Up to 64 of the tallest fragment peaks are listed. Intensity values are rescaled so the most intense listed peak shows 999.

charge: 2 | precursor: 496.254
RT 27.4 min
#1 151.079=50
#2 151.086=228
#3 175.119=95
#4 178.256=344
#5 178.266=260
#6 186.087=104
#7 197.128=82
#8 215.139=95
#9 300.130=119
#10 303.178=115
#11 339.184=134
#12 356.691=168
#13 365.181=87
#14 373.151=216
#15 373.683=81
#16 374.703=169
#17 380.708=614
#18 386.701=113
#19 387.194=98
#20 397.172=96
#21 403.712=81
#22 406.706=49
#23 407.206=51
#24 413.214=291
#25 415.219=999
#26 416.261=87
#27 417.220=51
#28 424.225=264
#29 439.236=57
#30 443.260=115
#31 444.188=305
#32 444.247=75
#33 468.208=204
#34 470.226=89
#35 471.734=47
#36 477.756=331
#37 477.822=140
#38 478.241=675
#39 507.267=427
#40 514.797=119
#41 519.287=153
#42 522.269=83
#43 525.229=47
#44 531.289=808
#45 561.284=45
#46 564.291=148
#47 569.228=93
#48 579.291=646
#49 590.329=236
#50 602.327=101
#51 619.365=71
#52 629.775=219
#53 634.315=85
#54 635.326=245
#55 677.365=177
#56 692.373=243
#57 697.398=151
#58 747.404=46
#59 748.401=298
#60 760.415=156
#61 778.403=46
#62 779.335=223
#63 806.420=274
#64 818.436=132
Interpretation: NANLGTVM[Oxidation]R - confident
Chemical formula: C39H70N14O14S; Calculated mass: 990.4917 Da; Backbone bonds with an ion: 6 of 8; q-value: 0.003; Species: Homo sapiens
Annotated peaks: 579.291 y5, 413.214 b4, 806.420 y7, 692.373 y6, 300.130 b3, 186.087 b2, 175.119 y1, 522.269 y4, 403.712 y7²⁺, 439.236 y8²⁺, 561.284 y5-H2O

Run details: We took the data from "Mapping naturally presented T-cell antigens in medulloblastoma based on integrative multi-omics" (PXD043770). The biological material was derived from Homo sapiens. The sample: material: brain tumor tissue; clinical group: medulloblastoma; extract: HLA class I immunoprecipitation (W6/32). Sample preparation did not include digestion with a protease. Fragmentation was carried out by CID, with Orbitrap Fusion Lumos as the instrument.